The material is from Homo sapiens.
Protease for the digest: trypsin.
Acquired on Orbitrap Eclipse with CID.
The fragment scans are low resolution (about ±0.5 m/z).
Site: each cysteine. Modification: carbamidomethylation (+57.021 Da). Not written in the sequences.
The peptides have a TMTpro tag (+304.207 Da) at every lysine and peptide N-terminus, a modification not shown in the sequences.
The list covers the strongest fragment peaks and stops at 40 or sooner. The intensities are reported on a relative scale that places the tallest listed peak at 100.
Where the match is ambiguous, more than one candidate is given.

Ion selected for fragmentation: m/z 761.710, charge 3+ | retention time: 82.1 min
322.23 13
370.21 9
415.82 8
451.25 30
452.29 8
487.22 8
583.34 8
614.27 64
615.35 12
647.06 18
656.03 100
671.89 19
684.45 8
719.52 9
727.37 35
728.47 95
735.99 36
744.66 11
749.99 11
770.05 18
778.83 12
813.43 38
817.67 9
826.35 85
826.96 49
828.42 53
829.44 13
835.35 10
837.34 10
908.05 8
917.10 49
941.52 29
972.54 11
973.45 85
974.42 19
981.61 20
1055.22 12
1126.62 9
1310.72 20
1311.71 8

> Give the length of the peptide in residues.
16 amino acid residues.

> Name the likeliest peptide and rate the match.
FMTECPSGQLTLYEFR, 99%

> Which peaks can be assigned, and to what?
y2+ 322.23, y3+ 451.25, b5++ 487.22, b2+ 583.34, y4+ 614.27, y4+ M+1 615.35, y11-H2O++ 647.06, y11++ 656.03, b9++ 671.89, b3+ 684.45, b10-H2O++ 719.52, y5+ 727.37, b10++ 728.47, y12++ 735.99, b11-H2O++ 770.05, b11++ 778.83, b4+ 813.43, b12-H2O++ 826.35, y6+ 828.42, y6+ M+1 829.44, b12++ 835.35, b13++ 917.10, y7+ 941.52, b14-H2O++ 972.54, b5+ 973.45, b5+ M+1 974.42, b14++ 981.61, b15++ 1055.22, y9+ 1126.62, y11+ 1310.72, y11+ M+1 1311.71

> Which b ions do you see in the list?
b2, b3, b4, b5, b9, b10, b11, b12, b13, b14 and b15.

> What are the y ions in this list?
y2, y3, y4, y5, y6, y7, y9, y11 and y12.